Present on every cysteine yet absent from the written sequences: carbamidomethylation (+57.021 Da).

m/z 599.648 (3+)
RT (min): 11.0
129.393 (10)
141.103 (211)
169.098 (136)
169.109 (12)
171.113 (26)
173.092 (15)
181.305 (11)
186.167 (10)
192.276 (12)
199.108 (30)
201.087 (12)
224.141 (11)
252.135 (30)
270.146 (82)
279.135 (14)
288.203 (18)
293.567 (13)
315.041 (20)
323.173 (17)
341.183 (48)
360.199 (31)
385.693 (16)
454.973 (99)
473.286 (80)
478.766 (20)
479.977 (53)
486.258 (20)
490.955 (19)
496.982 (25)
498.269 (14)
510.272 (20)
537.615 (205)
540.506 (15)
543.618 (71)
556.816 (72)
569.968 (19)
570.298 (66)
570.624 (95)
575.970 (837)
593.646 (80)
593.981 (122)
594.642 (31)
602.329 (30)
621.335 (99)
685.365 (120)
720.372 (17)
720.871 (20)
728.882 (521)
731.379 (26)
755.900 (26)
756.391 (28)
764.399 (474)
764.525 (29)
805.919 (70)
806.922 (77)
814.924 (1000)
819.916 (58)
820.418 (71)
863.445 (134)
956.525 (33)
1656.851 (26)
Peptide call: APTASQERPKEELGAGR
Probability: 99%
Elemental formula: C74H125N25O27 | Monoisotopic mass: 1795.9177 Da | Backbone bonds with an ion: 12 of 16 | Order not fixed by the main ion series: P9-K10, G14-R17
Ion assignments: 141.103 a2 | 169.098 b2 | 171.113 int(LG) | 173.092 int(TA) | 199.108 int(PT) | 252.135 b3-18 | 270.146 b3 | 323.173 b4-18 | 341.183 b4 | 360.199 y4 | 473.286 y5 | 478.766 y9^2 | 543.618 y15^3 | 556.816 y10^2 | 575.970 y16^3 | 593.646 precursor-18^3 | 593.981 precursor-18^3 isotope | 602.329 y6 | 621.335 y11^2 | 685.365 y12^2 | 720.372 y13-17^2 | 720.871 y13-17^2 isotope | 728.882 y13^2 | 731.379 y7 | 764.399 y14^2 | 805.919 y15-18^2 | 814.924 y15^2 | 863.445 y16^2 | 956.525 y9

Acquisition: Taxonomy: Homo sapiens. The enzyme used for digestion was trypsin. MS/MS fragmentation: HCD.